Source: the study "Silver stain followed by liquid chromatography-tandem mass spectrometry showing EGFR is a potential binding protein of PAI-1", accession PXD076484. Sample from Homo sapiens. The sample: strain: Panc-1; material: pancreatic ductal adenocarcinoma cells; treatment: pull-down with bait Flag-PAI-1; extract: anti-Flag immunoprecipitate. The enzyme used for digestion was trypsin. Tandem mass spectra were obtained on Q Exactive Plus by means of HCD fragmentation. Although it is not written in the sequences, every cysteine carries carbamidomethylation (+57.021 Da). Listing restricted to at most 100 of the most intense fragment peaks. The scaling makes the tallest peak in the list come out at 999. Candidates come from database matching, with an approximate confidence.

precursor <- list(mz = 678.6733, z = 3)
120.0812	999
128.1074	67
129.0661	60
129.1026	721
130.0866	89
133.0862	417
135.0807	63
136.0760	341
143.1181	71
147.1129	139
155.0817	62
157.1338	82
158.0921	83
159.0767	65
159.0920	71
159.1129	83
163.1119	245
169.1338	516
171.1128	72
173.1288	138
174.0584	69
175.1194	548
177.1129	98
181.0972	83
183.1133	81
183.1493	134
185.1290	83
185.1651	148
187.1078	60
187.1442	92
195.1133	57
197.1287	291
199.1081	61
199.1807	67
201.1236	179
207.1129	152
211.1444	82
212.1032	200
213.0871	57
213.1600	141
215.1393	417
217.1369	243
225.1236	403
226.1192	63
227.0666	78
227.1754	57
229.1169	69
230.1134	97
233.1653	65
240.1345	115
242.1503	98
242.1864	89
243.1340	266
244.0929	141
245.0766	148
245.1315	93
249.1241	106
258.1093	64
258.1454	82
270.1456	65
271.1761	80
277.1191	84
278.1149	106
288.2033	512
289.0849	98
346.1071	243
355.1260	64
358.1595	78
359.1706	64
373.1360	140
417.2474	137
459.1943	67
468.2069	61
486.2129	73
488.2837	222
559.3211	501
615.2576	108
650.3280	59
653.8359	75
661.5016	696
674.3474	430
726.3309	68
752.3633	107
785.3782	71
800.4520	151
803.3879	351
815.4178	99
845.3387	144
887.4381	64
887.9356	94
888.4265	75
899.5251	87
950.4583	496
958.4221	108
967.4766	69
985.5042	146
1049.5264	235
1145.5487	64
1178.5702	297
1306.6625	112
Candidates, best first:
1. [Acetyl]-VTQDELKEVFEDAAEIR 90%
Chemical formula: C88H140N22O33
Matched intensity: 50%
Cleavages seen: 13 of 16
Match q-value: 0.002
Protein: Nucleolin (NCL, P19338)
Protein positions: 404-420
Fragment matches: 120.08 imm(F), 175.12 y1, 288.20 y2, 559.32 y5, 950.46 y8, 674.35 y6, 215.14 a2, 225.12 b2-H2O, 803.39 y7, 1178.57 y10, 243.13 b2, 1049.53 y9, 488.28 y4, 212.10 int(TQ-H2O), 201.12 int(EV-CO), 245.08 int(DE), 244.09 int(QD), 373.14 int(QDE), 417.25 y3, 240.13 int(KE-H2O), 1306.66 y11, 615.26 b5, 249.12 int(FE-CO), 230.11 int(TQ), 887.94 y15-NH3^2, 242.19 int(LK), 277.12 int(FE), 158.09 y1-NH3, 258.15 int(KE), 271.18 y2-NH3, 358.16 int(DEL), 227.07 int(DE-H2O), 653.84 y11^2, 785.38 y7-H2O, 967.48 b8-H2O, 229.12 int(EV), 355.13 int(QDE-H2O), 887.44 y15-H2O^2, 258.11 int(DAA), 468.21 b4-H2O